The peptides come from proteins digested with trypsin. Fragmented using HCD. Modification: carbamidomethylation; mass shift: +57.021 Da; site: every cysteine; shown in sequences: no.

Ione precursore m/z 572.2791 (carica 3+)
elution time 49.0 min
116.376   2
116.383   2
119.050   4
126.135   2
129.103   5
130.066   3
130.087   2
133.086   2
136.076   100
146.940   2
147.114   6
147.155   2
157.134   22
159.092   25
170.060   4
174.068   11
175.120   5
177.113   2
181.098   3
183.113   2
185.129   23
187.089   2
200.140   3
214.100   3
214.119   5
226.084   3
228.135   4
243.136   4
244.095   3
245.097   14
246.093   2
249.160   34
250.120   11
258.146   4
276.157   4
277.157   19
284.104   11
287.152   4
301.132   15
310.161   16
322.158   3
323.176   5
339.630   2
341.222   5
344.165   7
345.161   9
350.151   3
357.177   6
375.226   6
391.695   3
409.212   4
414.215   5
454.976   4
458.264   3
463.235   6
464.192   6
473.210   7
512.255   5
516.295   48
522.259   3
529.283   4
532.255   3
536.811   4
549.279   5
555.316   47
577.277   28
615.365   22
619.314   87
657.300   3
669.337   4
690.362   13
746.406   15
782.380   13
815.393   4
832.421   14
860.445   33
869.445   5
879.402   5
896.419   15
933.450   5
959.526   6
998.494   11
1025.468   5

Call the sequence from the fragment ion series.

With m/z 572.2791 and charge 3+, the precursor has a neutral mass of 1713.815 Da.

The y series is read from the C-terminus and starts from water plus a proton (19.018):
y1 147.114: +128.096 = K
y2 276.157: +129.043 = E
y3 375.226: +99.069 = V
y4 522.259: +147.033 = M(+15.99)
y5 619.314: +97.055 = P
y6 782.380: +163.066 = Y
y7 896.419: +114.039 = N
y8 1025.468: +129.049 = E
Delta (MH+ - last y): 689.35 = a gap (residues unknown)

b series, N-terminal residue first, counted from a proton (1.007):
b2 277.157: +276.150 = a gap, perhaps L/I + Y
b3 463.235: +186.078 = W
b4 577.277: +114.042 = N
b5 690.362: +113.085 = L/I
b7 933.450: +243.088 = a gap, perhaps D + Q, or E + N, or G + W

Result: {276.150}WNLENYPM[+15.9949]VEK, incomplete where a mass is shown. L is written for L/I.

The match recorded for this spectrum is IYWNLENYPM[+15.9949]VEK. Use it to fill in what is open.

The gap of 276.150 is IY, calculated 276.147.
Peptide mass: 1713.807 Da (calculated).

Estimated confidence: firm, 99%
Ion assignments: Y immonium = 136.076; y5 = 619.314; y5-CH4SO = 555.316; a2 = 249.160; b4 = 577.277; W immonium = 159.092; b2 = 277.157; y5^2 = 310.161; internal WN = 301.132; y7 = 896.419; internal PM[+15.9949] = 245.097; y7-CH4SO = 832.421; y6 = 782.380; b5 = 690.362; internal PM[+15.9949]V = 344.165; internal PM[+15.9949]VE = 473.210; y3 = 375.226; b3 = 463.235; internal YWN = 464.192; y1 = 147.114; internal NLE = 357.177; y7-NH3 = 879.402; internal WNL = 414.215; b7 = 933.450; y8 = 1025.468; y1-H2O = 129.103; internal NL = 228.135; y2-H2O = 258.146; internal LE = 243.136; y2 = 276.157; y6^2 = 391.695; y4-CH4SO = 458.264; internal EN-H2O = 226.084; y2-NH3^2 = 130.066; y4 = 522.259; internal NL-CO = 200.140; internal YW = 350.151; internal EN = 244.095; internal YW-CO = 322.158; y1-NH3 = 130.087